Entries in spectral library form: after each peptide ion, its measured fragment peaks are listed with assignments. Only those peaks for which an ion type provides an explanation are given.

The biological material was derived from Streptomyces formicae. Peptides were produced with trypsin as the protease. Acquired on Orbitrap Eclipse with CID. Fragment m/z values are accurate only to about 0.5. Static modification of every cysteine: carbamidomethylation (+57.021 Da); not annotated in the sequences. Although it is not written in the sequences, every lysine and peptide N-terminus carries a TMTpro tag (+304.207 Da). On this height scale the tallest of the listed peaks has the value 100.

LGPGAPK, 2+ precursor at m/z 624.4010
418.3 <75%> b1+
451.3 <15%> y1+
475.3 <39%> b2+
548.4 <100%> y2+
549.3 <8%> y2+ isotope
615.5 <37%> prec-H2O++
672.4 <8%> a5+
700.4 <71%> b5+
773.5 <45%> y5+
830.5 <85%> y6+
831.4 <11%> y6+ isotope
Conf.: highly likely, 90%